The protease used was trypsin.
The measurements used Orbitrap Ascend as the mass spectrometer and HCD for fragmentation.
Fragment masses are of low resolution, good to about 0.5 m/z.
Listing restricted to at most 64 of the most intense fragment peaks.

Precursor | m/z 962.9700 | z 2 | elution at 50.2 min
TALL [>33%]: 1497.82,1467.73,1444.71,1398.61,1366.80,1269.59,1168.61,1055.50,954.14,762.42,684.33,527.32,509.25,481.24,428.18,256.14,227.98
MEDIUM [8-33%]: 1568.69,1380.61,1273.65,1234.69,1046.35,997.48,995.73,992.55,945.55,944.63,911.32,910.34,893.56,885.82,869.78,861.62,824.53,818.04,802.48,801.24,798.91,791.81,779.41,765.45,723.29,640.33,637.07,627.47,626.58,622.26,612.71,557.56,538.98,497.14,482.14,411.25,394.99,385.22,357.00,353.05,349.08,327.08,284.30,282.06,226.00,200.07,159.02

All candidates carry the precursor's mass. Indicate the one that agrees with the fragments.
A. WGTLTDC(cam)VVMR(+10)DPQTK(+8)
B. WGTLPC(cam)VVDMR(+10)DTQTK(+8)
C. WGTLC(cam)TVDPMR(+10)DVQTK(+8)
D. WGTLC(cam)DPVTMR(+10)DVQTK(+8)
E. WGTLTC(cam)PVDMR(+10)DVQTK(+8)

WGTLTDC(cam)VVMR(+10)DPQTK(+8), option A. The matched b and y ions number 14 for A, 4 for B, 7 for C, 4 for D and 6 for E.

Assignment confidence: 0.99
Labelled peaks: [(1444.71, "b12"), (481.24, "y4"), (954.14, "precursor-H2O++"), (1467.73, "y12"), (1366.80, "y11"), (256.14, "y2"), (684.33, "y11++"), (762.42, "y6"), (327.08, "b3-H2O"), (893.56, "y7"), (626.58, "y10++"), (1234.69, "y10-NH3"), (482.14, "y4 M+1"), (992.55, "y8")]